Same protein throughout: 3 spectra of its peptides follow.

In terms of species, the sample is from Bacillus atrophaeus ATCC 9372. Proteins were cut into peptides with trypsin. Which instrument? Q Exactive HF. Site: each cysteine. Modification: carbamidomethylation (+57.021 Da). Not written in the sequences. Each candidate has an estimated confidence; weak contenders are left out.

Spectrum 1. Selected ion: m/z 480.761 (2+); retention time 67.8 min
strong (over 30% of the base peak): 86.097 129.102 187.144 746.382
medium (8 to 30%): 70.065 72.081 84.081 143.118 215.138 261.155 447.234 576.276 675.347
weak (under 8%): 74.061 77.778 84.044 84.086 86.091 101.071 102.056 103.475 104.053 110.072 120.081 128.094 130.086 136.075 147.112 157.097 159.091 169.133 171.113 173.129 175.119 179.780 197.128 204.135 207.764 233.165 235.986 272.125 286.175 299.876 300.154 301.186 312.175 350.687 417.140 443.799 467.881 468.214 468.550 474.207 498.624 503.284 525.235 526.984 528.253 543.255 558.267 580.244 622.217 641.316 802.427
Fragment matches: y1 at 147.11 | y2 at 204.14 | y3 at 261.16 | y4 at 447.23 | y5 at 576.28 | y6 at 675.35 | y7 at 746.38 | b2 at 215.14 | b3 at 286.18 | y1-H2O at 129.10 | y1-NH3 at 130.09 | y5-H2O at 558.27 | b2-H2O at 197.13 | a1 at 74.06 | a2 at 187.14 | int. AV-CO at 143.12 | int. AV at 171.11 | int. AVE at 300.15 | immonium V at 72.08 | immonium E-H2O at 84.04 | immonium K-NH3 at 84.08 | immonium L/I at 86.10 | immonium E at 102.06 | immonium W at 159.09
Suggested sequence: TLAVEWGGK
Confidence: very strong

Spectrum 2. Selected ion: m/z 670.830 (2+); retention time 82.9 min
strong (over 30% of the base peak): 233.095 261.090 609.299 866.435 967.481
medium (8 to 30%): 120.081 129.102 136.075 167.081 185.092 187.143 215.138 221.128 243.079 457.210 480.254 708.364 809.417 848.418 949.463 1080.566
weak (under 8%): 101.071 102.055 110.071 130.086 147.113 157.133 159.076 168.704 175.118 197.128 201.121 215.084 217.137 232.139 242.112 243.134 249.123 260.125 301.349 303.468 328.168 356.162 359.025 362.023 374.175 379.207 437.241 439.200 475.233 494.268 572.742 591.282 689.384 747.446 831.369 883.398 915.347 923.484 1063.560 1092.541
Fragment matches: y1 at 175.12 | y2 at 232.14 | y3 at 379.21 | y4 at 480.25 | y5 at 609.30 | y6 at 708.36 | y7 at 809.42 | y8 at 866.44 | y9 at 967.48 | y10 at 1080.57 | b2 at 261.09 | b3 at 374.18 | y5-H2O at 591.28 | y8-H2O at 848.42 | y9-H2O at 949.46 | b2-H2O at 243.08 | b3-H2O at 356.16 | b4-H2O at 457.21 | a1 at 102.06 | a2 at 233.10 | int. TG at 159.08 | int. IT-CO at 187.14 | int. IT-H2O at 197.13 | int. TV at 201.12 | int. IT at 215.14 | int. TF-CO at 221.13 | int. TGT-H2O at 242.11 | int. TF at 249.12 | int. TGT at 260.13 | immonium F at 120.08
Suggested sequence: EMITGTVETFGR
Confidence: very strong

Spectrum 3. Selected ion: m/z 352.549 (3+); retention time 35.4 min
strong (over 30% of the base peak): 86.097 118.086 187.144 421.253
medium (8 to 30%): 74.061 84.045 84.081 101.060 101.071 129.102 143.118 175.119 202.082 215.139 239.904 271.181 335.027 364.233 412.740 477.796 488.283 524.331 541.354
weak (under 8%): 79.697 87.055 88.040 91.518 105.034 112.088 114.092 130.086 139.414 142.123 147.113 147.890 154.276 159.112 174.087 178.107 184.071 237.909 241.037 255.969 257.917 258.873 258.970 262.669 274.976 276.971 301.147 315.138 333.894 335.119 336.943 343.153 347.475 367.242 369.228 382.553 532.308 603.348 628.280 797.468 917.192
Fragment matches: y1 at 175.12 | y4 at 541.35 | y4^2+ at 271.18 | y6^2+ at 364.23 | y7^2+ at 421.25 | y8^2+ at 477.80 | b2 at 215.14 | y4-NH3 at 524.33 | y4-NH3^2+ at 262.67 | y7-NH3^2+ at 412.74 | a1 at 74.06 | a2 at 187.14 | int. NS-CO at 174.09 | int. NS-H2O at 184.07 | int. NS at 202.08 | int. PLR at 367.24 | immonium L/I at 86.10 | immonium N at 87.06 | immonium R-NH3 at 112.09
Suggested sequence: TLNSVPLRR
Confidence: very strong

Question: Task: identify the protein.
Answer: Short chain dehydrogenase (BATR1942_04800, A0ABN3Z8U5).

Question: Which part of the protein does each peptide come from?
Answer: EMITGTVETFGR (69-80), TLAVEWGGK (166-174), TLNSVPLRR (206-214).

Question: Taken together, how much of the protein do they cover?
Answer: Sequence coverage is 12% (30 of 254 residues).